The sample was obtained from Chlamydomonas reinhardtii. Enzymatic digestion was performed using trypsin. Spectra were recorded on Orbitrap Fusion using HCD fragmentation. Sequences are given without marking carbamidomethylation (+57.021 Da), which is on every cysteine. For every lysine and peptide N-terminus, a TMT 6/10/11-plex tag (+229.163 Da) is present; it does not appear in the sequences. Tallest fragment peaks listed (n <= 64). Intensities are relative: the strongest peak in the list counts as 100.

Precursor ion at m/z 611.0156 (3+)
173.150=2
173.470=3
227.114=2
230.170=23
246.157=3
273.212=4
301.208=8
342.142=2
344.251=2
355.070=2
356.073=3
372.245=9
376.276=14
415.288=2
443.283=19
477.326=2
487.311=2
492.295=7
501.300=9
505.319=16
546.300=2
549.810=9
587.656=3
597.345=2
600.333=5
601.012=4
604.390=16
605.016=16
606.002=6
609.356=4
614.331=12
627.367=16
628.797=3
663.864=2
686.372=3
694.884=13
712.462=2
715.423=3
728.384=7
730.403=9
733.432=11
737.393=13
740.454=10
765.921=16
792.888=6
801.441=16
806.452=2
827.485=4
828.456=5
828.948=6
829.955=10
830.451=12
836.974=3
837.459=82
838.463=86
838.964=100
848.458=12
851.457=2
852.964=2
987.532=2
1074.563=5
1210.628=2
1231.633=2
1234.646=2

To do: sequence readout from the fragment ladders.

The 3+ precursor ion, m/z 611.0156, has neutral mass 1830.025 Da.

y ladder, starting at 19.018 for water plus a proton, read from the C-terminus:
y1 376.276: +357.258 = K(+229.16)
y2 505.319: +129.043 = E
y3 604.390: +99.071 = V
y4 733.432: +129.042 = E
y5 848.458: +115.026 = D
MH+ - last y ion: 982.57 = an unread stretch

b series read N-terminus first; origin at a proton (1.007):
b1 301.208: +300.201 = A with the terminal +229.16
b2 372.245: +71.037 = A
b3 443.283: +71.038 = A
b5 627.367: +184.084 = possibly P + S
b6 740.454: +113.087 = L/I
b7 827.485: +87.031 = S

The complement of y 848.458 lies 156.10 from b 827.485: R

Reading, N- to C-terminus: AAA{184.084}LSRDEVEK (unresolved stretches are given as masses). Read L as L or I.

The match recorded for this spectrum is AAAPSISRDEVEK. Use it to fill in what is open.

184.084 = PS (calculated 184.085)
Total: 1830.025 Da calculated, 1830.025 Da from the precursor.

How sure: 99%
Labelled peaks: 230.170: whole tag | 273.212: a1 | 301.208: b1 | 344.251: a2 | 372.245: b2 | 376.276: y1 | 415.288: a3 | 443.283: b3 | 487.311: y2-18 | 492.295: b8^2 | 505.319: y2 | 546.300: y7^2 | 549.810: b9^2 | 604.390: y3 | 605.016: precursor-18^3 | 609.356: b5-18 | 614.331: b10^2 | 627.367: b5 | 663.864: b11^2 | 686.372: y10-17^2 | 694.884: y10^2 | 712.462: a6 | 715.423: y4-18 | 728.384: b12^2 | 730.403: y11^2 | 733.432: y4 | 740.454: b6 | 765.921: y12^2 | 827.485: b7 | 830.451: y5-18 | 848.458: y5 | 987.532: y6-17 | 1074.563: y7-17 | 1210.628: b10-17